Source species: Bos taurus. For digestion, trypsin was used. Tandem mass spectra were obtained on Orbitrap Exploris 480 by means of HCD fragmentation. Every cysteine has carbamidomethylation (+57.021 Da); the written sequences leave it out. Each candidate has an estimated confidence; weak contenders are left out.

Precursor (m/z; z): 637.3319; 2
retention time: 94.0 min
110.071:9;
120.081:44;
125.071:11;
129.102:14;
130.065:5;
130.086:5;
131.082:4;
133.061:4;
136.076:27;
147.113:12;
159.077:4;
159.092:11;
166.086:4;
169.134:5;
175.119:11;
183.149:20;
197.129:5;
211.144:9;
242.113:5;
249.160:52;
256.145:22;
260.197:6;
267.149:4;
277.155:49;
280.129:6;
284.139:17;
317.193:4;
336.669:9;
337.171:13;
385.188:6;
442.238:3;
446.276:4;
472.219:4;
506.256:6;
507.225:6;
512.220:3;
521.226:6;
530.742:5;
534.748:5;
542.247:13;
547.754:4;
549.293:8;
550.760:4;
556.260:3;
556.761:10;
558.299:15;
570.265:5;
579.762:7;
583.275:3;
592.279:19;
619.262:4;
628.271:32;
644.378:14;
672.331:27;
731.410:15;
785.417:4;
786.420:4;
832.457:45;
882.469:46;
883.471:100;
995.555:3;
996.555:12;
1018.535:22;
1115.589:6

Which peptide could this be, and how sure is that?
1) ASPWTSPTWLK [secure, 99%]

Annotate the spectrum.
- y1+, 147.11
- y2+, 260.20
- y3+, 446.28
- y5+, 644.38
- y6+, 731.41
- y7+, 832.46
- y8+, 1018.54
- y9+, 1115.59
- y9++, 558.30
- b2+, 159.08
- y1-H2O+, 129.10
- y1-NH3+, 130.09
- y9-H2O++, 549.29
- a2+, 131.08
- W immonium, 159.09

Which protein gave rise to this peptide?
Lysosomal acid glucosylceramidase (GBA1, Q2KHZ8), residues 215 to 225.

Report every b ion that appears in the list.
b2.